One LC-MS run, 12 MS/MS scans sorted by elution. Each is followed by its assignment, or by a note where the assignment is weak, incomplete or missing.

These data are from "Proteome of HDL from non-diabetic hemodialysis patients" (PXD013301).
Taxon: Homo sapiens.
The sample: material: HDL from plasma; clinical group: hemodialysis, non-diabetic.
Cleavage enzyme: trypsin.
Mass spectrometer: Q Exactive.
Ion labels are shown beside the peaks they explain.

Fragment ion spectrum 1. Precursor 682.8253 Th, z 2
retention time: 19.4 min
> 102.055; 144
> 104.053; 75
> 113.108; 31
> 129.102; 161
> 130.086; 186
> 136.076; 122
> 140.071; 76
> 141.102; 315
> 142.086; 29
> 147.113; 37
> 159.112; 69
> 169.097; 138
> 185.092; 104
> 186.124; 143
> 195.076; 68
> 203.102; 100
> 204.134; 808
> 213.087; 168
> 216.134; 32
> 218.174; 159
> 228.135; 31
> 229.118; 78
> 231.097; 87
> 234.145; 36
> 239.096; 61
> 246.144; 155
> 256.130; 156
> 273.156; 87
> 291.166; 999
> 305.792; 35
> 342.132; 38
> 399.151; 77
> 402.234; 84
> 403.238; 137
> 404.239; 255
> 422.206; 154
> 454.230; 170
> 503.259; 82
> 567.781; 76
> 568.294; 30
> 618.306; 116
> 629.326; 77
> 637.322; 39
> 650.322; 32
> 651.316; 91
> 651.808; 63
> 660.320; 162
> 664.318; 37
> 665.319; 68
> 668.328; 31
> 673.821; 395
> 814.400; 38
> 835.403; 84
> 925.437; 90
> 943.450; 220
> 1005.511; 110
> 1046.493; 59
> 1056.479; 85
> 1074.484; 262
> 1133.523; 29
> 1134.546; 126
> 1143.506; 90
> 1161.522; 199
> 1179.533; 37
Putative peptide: not identified

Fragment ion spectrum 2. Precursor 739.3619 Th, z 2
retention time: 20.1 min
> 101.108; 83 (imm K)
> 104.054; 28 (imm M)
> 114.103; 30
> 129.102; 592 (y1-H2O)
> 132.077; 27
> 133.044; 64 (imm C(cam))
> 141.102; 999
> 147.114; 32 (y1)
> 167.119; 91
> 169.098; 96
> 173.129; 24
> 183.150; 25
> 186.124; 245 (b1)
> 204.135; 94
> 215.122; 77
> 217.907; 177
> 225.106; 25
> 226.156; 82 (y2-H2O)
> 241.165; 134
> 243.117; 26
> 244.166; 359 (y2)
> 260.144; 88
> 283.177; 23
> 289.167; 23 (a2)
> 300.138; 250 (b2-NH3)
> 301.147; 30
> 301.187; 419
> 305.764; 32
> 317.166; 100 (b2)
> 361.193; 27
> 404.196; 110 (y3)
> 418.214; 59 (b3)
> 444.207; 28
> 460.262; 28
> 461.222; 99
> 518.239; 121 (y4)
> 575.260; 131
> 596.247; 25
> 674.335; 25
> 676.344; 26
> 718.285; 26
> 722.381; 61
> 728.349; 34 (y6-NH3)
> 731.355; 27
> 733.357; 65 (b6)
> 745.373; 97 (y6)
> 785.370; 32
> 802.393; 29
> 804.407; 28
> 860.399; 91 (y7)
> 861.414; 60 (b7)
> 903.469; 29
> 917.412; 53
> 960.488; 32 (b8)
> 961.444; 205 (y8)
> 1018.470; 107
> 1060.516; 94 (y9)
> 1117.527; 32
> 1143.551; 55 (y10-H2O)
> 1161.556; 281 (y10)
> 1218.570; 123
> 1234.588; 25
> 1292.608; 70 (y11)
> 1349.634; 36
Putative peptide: [Carbamidomethyl]-KMTVTDQVNC[Carbamidomethyl]PK
P(correct): 0.55
Alternatives: K[Carbamidomethyl]MTVTDQVNC[Carbamidomethyl]PK - 0.15

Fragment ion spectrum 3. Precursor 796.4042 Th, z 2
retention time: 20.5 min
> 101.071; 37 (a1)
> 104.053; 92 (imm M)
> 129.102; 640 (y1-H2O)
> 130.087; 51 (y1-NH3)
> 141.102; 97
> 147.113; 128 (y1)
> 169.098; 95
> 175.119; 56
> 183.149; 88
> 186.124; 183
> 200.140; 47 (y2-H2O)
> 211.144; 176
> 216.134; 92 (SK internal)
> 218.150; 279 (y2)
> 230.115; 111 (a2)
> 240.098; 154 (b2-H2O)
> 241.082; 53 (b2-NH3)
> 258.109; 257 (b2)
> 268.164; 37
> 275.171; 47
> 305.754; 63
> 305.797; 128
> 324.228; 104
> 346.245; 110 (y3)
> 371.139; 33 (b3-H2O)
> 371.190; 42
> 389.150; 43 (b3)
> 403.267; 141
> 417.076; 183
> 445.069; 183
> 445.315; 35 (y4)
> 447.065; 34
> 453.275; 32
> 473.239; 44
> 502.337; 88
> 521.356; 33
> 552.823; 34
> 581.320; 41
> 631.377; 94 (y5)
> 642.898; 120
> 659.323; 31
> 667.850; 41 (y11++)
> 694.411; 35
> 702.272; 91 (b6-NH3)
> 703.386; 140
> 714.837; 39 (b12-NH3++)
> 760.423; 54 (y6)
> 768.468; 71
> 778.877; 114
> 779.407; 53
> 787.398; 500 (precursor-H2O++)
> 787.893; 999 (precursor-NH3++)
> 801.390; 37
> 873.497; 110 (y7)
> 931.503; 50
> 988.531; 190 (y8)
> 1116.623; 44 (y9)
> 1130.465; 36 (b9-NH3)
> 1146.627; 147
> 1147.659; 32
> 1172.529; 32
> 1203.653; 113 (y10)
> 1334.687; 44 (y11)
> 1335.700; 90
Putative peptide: QEMSKDLEE[Carbamidomethyl]VKAK
P(correct): 0.40
Alternatives: QEMSKDLEEVK[Carbamidomethyl]AK - 0.30

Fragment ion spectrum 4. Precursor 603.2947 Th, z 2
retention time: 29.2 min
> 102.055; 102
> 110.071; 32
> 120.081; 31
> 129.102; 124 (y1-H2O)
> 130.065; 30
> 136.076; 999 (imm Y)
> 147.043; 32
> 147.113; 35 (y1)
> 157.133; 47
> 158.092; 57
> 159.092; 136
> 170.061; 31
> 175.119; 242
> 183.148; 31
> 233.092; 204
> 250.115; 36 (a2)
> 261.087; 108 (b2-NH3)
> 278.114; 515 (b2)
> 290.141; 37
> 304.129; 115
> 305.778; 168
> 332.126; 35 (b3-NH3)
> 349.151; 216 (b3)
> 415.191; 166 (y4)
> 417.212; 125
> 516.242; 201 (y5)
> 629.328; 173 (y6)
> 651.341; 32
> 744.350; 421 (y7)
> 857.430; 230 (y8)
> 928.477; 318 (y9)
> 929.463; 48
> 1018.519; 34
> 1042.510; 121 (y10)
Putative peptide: YNALDLTN[Ammonia-loss]NGK
P(correct): 0.35
Alternatives: YNALDLTNN[Ammonia-loss]GK - 0.35

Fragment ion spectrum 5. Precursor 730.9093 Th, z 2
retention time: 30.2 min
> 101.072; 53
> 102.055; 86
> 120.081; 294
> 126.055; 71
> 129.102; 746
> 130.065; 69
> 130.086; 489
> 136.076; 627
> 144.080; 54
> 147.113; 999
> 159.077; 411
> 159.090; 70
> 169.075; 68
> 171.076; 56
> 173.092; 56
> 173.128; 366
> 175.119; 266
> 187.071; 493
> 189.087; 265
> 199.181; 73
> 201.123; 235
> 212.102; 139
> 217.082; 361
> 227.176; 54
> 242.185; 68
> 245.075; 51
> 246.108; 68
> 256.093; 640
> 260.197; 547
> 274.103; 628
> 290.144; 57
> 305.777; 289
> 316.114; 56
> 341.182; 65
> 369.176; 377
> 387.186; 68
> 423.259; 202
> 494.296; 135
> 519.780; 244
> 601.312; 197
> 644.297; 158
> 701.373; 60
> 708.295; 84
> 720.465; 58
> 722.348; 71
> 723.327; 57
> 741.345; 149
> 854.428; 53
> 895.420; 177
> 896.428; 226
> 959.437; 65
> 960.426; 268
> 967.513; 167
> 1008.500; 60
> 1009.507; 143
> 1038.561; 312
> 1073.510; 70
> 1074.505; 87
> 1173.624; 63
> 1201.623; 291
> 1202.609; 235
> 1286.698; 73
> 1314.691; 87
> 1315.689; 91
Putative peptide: no peptide assigned

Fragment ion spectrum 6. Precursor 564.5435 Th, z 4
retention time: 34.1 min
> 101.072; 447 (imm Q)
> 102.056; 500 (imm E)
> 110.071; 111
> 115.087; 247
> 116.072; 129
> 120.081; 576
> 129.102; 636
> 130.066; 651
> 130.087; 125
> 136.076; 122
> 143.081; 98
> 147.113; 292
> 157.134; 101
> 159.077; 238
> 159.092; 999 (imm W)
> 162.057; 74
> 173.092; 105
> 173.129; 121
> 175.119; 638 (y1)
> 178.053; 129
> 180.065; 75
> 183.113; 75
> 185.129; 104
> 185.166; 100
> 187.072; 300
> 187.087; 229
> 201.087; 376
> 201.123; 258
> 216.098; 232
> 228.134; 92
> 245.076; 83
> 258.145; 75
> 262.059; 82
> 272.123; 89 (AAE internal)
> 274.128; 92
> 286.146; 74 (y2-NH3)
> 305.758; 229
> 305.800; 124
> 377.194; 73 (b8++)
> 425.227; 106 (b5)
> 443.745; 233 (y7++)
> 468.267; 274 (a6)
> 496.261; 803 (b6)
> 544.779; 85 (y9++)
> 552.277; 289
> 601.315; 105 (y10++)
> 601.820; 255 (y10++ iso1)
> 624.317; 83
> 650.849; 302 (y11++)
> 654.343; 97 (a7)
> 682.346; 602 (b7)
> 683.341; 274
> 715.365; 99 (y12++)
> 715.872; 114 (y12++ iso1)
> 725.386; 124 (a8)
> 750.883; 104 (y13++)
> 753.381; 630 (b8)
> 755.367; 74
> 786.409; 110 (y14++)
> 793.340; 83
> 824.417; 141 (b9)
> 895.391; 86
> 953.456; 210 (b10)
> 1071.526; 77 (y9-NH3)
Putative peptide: RGPGGAWAAEVISN[Deamidated]ARENIQR as its M+2 isotope
P(correct): 0.75
Alternatives: RGPGGAWAAEVISNAREN[Deamidated]IQR as its M+2 isotope - 0.05

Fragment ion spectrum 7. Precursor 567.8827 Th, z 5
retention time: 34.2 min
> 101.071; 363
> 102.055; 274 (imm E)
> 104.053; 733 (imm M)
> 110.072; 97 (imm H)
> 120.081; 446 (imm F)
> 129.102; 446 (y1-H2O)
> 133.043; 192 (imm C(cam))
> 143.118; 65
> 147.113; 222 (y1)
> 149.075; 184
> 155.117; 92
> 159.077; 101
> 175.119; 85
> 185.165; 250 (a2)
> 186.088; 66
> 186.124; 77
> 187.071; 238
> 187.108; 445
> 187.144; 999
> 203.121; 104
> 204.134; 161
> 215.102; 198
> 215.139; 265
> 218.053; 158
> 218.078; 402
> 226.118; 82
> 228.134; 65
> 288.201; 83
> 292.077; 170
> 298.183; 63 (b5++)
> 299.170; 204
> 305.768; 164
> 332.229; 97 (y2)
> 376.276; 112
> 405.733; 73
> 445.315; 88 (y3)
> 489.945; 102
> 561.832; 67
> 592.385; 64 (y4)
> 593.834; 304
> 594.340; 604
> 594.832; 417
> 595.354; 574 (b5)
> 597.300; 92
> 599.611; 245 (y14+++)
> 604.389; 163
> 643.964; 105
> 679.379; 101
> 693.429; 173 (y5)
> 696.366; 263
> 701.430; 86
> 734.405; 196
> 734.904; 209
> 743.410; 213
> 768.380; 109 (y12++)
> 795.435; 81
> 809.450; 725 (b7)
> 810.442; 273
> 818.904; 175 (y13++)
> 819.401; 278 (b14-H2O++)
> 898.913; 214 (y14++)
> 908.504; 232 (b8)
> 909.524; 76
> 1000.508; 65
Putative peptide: LVRPEVDVMC[Carbamidomethyl]TAFHDNEETFLK[Carbamidomethyl]K
P(correct): 0.60
Alternatives: LVRPEVDVMC[Carbamidomethyl]TAFHDNEETFLKK[Carbamidomethyl] - 0.15

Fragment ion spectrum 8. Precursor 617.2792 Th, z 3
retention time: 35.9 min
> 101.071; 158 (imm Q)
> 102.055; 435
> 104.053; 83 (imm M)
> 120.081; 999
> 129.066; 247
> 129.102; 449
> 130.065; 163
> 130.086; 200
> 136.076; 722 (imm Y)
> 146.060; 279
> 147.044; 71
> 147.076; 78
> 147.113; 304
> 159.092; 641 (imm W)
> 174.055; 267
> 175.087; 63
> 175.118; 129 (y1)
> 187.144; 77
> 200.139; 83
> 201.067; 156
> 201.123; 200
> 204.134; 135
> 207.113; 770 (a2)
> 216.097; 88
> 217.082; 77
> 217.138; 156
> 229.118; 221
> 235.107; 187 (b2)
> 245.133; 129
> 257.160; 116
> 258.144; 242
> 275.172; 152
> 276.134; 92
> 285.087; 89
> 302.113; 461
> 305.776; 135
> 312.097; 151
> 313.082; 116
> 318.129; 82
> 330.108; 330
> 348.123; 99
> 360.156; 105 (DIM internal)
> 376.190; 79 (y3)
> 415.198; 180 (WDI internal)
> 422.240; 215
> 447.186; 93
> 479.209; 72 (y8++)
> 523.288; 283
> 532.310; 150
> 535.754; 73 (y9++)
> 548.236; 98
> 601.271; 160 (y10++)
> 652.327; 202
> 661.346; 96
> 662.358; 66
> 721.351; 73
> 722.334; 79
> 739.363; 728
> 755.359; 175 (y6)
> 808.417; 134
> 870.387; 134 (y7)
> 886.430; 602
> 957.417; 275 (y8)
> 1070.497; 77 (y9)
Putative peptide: AYWDIMISN[Deamidated]HQNSNR
P(correct): 0.85
Monoisotopic mass: 1848.8213 Da
Mass error: -3.0 ppm
Protein's organism: Homo sapiens
Residues the ladder does not order: A1-Y2, W3-I5, H10-N12, S13-N14

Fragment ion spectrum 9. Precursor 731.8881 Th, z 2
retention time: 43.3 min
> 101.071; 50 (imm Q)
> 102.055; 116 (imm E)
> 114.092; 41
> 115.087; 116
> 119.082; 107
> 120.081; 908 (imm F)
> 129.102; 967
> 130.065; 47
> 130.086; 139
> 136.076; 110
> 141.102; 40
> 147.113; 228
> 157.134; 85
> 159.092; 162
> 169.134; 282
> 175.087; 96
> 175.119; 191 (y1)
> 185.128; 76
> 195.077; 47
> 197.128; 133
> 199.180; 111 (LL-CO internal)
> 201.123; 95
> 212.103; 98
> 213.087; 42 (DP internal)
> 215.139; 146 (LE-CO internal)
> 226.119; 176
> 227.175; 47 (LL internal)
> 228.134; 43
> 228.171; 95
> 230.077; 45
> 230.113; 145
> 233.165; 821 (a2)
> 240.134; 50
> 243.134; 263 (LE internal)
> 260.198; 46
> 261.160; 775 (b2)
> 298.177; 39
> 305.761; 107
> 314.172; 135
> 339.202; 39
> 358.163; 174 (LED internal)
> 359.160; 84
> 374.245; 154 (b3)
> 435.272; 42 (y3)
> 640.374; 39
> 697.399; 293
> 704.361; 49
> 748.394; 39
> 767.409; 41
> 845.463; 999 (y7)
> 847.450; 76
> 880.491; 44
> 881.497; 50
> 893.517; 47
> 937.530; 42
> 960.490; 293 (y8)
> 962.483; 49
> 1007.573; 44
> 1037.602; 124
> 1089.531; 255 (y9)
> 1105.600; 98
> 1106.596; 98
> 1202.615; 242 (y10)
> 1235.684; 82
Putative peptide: FLLEDPANQFLR
P(correct): 0.99
Monoisotopic mass: 1461.7616 Da
Mass error: +0.0 ppm
Protein's organism: Homo sapiens
Cleavage: one end was not made by the enzyme
Residues the ladder does not order: F1-L2, P6-Q9, F10-L11

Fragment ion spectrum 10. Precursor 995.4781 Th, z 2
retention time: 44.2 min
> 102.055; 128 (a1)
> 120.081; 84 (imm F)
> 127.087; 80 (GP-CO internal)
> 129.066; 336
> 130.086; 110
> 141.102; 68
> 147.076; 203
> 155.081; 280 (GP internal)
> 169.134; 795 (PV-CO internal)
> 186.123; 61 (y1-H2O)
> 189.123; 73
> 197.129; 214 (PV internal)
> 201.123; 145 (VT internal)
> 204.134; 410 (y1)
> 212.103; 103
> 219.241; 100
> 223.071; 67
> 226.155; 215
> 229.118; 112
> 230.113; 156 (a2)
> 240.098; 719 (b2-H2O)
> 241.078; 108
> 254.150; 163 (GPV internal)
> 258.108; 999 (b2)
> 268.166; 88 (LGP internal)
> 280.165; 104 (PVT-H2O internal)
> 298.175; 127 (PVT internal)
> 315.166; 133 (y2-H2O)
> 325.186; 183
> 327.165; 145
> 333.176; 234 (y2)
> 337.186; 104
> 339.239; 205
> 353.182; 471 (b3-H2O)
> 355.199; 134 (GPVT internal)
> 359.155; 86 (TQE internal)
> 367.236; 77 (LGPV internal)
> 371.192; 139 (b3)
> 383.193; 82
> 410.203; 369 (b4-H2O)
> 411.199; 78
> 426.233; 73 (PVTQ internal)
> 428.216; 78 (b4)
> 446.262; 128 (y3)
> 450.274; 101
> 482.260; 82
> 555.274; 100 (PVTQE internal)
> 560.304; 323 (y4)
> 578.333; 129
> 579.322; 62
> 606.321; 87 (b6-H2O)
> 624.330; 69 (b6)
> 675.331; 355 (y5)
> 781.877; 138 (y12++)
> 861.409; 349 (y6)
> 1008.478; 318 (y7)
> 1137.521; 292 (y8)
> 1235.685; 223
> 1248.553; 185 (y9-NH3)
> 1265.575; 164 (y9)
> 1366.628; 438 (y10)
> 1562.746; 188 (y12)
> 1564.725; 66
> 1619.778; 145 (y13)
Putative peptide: EQLGPVTQEFWDNLEK[Carbamidomethyl]
P(correct): 0.65
Alternatives: EQLGPVTQEFWDNLE[Carbamidomethyl]K - 0.10

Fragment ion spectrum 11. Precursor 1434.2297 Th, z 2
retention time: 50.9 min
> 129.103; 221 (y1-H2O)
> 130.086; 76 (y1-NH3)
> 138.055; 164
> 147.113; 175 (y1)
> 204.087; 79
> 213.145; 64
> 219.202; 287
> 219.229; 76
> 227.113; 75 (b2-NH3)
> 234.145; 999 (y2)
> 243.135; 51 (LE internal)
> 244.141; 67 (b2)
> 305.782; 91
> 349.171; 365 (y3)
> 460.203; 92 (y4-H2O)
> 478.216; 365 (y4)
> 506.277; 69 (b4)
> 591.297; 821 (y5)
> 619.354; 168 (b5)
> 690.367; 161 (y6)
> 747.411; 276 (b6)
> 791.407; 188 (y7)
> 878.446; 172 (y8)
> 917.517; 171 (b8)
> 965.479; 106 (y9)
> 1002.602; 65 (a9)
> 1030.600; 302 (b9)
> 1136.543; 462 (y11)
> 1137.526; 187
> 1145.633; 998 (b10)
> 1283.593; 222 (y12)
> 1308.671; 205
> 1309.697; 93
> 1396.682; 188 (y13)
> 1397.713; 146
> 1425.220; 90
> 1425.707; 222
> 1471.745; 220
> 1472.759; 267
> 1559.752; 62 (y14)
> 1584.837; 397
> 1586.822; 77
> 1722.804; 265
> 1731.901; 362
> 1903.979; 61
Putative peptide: SRVYLQGLIDC[Carbamidomethyl]YLFGNSSTVLEDSK as its M+3 isotope
P(correct): 0.90
Monoisotopic mass: 2863.4062 Da
Protein's organism: Homo sapiens
Residues the ladder does not order: S1-R2, V3-Y4, G7-L8, G15-N16

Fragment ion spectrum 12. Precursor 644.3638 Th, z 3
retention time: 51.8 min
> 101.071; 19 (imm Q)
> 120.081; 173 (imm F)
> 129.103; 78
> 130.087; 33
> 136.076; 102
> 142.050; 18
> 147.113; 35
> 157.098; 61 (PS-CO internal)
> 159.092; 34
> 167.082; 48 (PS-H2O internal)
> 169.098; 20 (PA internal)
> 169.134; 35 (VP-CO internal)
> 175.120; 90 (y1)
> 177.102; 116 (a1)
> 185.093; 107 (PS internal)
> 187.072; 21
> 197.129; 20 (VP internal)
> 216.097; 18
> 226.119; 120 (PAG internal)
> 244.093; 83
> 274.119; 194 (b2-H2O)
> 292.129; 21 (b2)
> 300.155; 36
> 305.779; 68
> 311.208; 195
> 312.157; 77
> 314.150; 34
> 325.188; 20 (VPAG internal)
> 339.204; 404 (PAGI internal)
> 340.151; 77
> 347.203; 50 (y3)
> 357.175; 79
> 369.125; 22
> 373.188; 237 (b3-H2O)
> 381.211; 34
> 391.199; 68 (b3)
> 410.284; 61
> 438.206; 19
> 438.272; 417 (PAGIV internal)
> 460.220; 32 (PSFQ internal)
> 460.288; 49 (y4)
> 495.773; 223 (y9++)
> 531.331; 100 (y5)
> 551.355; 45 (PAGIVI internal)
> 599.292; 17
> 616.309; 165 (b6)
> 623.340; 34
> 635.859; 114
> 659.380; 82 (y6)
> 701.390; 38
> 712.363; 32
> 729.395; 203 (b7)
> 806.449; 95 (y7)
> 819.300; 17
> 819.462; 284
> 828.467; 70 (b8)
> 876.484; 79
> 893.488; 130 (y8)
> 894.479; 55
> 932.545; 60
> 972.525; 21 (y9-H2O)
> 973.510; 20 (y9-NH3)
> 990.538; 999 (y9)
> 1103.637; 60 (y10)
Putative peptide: [Carbamidomethyl]-FSVPAGIVIPSFQALTAR
P(correct): 0.75